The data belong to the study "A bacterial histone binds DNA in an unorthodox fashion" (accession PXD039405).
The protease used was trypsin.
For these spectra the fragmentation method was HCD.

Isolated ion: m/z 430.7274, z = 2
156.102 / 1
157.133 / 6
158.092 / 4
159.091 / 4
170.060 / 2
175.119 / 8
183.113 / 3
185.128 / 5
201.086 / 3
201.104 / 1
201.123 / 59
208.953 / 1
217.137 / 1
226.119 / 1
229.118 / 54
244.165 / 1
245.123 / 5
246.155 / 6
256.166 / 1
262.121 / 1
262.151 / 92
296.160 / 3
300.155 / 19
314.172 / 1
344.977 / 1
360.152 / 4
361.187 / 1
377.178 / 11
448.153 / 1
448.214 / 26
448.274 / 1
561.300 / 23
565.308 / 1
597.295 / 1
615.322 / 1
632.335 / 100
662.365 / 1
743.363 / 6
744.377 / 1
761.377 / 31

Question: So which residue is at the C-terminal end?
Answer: Arginine, R.

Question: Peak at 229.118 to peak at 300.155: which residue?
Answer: Measured gap 71.037 versus residue mass 71.037: a match to alanine (A).

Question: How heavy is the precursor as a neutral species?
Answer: Computed: 859.440 Da. Method: (m/z − 1.00728) × 2.

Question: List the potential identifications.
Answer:
#1 VEALAN[Deamidated]SR - confident

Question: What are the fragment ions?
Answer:
ion	m/z
internal-AL-CO	157.133
y1-NH3+	158.092
y1+	175.119
internal-AL	185.128
internal-EA	201.086
a2+	201.123
b2+	229.118
y2-NH3+	245.123
internal-ALA	256.166
y2+	262.151
internal-EAL-H2O	296.160
b3+	300.155
internal-EAL	314.172
y3-NH3+	360.152
y3+	377.178
y4+	448.214
y5+	561.300
y6+	632.335
y7-H2O+	743.363
y7+	761.377